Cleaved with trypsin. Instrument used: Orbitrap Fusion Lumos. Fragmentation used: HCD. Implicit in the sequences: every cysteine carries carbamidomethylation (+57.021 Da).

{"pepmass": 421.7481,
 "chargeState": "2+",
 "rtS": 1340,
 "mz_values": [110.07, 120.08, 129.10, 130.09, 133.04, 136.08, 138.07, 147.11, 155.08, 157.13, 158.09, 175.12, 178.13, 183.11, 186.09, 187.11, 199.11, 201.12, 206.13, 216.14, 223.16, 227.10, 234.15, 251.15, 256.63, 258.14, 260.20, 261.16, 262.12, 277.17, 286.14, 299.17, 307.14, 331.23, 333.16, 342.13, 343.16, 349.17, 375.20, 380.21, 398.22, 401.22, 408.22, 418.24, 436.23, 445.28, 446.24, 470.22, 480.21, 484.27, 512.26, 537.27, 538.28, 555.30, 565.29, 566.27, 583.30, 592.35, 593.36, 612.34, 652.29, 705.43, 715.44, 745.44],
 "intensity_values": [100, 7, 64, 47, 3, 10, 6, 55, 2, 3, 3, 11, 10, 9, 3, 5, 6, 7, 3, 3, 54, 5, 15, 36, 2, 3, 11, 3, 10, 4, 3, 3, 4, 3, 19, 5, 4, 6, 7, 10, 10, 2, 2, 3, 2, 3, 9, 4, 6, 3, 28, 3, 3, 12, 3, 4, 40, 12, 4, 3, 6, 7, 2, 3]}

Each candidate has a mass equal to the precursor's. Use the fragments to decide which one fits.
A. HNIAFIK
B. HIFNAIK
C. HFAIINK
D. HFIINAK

HIFNAIK, candidate B. b and y ions that find a matching peak: 5 for A, 11 for B, 3 for C and 4 for D.

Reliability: 0.99
Fragment assignments:
110.07 → imm H
120.08 → imm F
129.10 → y1-18
130.09 → y1-17
147.11 → y1
158.09 → int(NA-28)
186.09 → int(NA)
223.16 → a2
251.15 → b2
256.63 → b4^2+
260.20 → y2
261.16 → int(IF)
262.12 → int(FN)
299.17 → int(NAI)
331.23 → y3
333.16 → int(FNA)
375.20 → int(IFN)
380.21 → b3-18
398.22 → b3
445.28 → y4
446.24 → int(IFNA)
484.27 → a4
512.26 → b4
555.30 → a5
565.29 → b5-18
566.27 → b5-17
583.30 → b5
592.35 → y5
705.43 → y6